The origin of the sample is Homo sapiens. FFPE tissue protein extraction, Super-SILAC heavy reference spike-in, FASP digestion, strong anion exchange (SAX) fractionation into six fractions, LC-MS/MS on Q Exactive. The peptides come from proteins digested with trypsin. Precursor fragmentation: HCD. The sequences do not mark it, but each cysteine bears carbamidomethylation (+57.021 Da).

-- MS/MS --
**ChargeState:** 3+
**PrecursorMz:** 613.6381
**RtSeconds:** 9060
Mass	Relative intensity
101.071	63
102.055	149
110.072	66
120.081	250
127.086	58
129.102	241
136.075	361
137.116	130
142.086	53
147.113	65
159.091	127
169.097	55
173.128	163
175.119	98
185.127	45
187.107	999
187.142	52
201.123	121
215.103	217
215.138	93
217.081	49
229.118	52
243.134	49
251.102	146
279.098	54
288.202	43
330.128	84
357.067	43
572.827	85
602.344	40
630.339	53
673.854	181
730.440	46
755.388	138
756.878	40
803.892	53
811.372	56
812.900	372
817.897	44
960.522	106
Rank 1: DVDYSDALTEKQWLR
Estimated confidence: 99%
Modifications: none
Chemical formula: C81H123N21O28
Calculated mass: 1837.8846 Da
Explained intensity: 70%
Cleavages seen: 10 of 14
Precursor neutral mass: 1837.892 Da
Order not fixed by the main ion series: D1-V2, A7-L8, T9-E10, Q12-W13
Peaks accounted for: 175.119 y1, 288.202 y2, 602.344 y4, 730.440 y5, 960.522 y7, 572.827 y9 2+, 630.339 y10 2+, 673.854 y11 2+, 755.388 y12 2+, 812.900 y13 2+, 215.103 b2, 330.128 b3, 803.892 y13-H2O 2+, 187.107 a2, 185.127 internal-AL, 187.142 internal-LT-CO, 215.138 internal-LT, 251.102 internal-YS, 279.098 internal-DY, 101.071 immonium Q, 102.055 immonium E, 136.075 immonium Y, 159.091 immonium W